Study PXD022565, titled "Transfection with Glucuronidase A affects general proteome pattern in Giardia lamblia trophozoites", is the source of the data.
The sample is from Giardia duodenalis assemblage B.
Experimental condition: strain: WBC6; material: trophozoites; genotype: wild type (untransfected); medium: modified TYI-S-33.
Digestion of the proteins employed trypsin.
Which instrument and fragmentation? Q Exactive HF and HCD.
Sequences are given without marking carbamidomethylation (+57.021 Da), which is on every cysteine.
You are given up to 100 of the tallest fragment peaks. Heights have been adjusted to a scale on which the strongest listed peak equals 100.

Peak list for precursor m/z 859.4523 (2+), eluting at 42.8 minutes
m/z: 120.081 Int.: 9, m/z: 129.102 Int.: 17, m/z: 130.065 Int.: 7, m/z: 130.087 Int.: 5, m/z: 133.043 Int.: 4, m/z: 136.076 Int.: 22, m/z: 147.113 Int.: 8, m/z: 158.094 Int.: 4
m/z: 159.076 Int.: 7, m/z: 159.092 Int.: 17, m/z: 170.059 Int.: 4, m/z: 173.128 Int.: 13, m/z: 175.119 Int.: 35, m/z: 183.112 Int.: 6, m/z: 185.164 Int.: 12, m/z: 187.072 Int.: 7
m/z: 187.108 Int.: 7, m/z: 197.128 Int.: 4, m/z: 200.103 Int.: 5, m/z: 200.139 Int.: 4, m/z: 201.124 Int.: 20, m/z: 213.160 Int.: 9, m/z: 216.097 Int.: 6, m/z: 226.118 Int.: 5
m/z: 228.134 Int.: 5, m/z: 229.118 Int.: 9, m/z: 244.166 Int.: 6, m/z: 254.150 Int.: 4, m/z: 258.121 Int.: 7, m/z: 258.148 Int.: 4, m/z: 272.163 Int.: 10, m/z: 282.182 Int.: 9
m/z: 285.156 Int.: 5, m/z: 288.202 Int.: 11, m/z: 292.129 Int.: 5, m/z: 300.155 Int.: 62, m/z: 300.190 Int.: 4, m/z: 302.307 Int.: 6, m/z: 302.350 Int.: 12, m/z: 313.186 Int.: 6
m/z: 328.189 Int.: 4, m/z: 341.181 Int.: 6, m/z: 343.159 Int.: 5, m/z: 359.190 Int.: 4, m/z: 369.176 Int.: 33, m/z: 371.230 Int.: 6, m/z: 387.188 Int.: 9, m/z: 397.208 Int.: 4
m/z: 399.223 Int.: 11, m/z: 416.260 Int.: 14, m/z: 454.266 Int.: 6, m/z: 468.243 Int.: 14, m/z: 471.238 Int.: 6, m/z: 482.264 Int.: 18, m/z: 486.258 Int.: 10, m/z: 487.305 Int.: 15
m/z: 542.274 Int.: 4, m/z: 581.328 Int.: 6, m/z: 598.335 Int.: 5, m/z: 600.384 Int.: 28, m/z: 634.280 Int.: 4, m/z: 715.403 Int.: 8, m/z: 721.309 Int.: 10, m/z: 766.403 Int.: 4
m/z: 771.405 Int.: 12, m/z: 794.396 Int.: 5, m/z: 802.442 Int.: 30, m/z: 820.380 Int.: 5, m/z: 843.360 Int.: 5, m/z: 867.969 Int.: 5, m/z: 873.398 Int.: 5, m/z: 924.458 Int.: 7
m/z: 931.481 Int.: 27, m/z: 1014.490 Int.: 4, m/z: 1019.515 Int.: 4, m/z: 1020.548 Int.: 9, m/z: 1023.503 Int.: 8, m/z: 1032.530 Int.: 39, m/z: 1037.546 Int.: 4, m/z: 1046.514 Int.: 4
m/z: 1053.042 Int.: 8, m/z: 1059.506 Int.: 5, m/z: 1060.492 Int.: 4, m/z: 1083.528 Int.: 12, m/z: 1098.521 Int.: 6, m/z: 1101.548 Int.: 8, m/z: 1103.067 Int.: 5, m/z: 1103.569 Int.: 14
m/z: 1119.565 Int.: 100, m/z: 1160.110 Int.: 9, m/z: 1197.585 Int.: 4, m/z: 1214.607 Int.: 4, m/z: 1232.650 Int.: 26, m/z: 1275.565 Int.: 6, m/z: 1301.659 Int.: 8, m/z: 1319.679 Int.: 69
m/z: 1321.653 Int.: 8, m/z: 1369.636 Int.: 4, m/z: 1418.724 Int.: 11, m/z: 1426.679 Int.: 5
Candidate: ADIVSLSTESDLAQIR
Confidence: 99%
PTMs: none
Elemental formula: C72H124N20O28
Explained intensity: 59%
Bonds covered: 14 of 15
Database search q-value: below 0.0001
Observed mass: 1716.890 Da
Residues whose order the peaks leave open: A1-D2
Assignments: y1-NH3 (158.094) | a2 (159.076) | SL-CO internal (173.128) | y1 (175.119) | SL-H2O internal (183.112) | IV-CO internal (185.164) | b2 (187.072) | VS internal (187.108) | AQ internal (200.103) | SL internal (201.124) | IV internal (213.160) | DI internal (229.118) | a3 (272.163) | IVS-H2O internal (282.182) | y2 (288.202) | b3 (300.155) | IVS internal (300.190) | LAQ internal (313.186) | DIV internal (328.189) | a4 (371.230) | SDLA internal (387.188) | b4 (399.223) | y3 (416.260) | b5-H2O (468.243) | b5 (486.258) | y4 (487.305) | b6-H2O (581.328) | y5 (600.384) | y6 (715.403) | y7 (802.442) | y8 (931.481) | y9 (1032.530) | y10-H2O (1101.548) | y10 (1119.565) | y11 (1232.650) | y12-H2O (1301.659) | y12 (1319.679)